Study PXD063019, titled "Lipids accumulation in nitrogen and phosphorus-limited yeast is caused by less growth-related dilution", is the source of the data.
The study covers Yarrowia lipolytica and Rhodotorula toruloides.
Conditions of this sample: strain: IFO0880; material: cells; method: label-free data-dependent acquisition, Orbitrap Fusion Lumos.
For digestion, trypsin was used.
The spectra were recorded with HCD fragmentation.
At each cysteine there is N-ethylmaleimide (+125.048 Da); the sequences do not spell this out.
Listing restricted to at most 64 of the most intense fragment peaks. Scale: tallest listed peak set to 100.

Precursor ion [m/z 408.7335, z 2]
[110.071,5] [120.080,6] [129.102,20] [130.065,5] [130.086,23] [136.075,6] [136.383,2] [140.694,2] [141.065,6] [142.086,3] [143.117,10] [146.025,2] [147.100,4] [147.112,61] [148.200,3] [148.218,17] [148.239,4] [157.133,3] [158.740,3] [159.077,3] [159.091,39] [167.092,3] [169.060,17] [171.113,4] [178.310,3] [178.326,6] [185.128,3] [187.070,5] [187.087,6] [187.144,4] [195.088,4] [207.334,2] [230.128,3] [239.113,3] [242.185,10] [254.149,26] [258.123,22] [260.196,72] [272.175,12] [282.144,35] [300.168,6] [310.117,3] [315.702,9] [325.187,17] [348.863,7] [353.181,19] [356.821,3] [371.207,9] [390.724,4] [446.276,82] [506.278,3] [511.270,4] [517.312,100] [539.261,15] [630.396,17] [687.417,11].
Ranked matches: {"EGLAWLK": "firm, 99%"}
Molecular formula: C39H61N9O10
Calculated monoisotopic mass: 815.4541 Da
Residues whose order the peaks leave open: none
Peaks accounted for: [(517.31, "y4"), (446.28, "y3"), (260.20, "y2"), (147.11, "y1"), (159.09, "immonium W"), (282.14, "b3-H2O"), (130.09, "y1-NH3"), (258.12, "int AW"), (129.10, "y1-H2O"), (353.18, "b4-H2O"), (630.40, "y5"), (169.06, "b2-H2O"), (539.26, "b5-H2O"), (272.18, "int WL-CO"), (687.42, "y6"), (242.19, "y2-H2O"), (143.12, "int GL-CO"), (315.70, "y5++"), (371.21, "int LAW"), (300.17, "int WL"), (187.07, "b2"), (171.11, "int GL"), (230.13, "int AW-CO"), (157.13, "int LA-CO"), (159.08, "a2"), (185.13, "int LA")]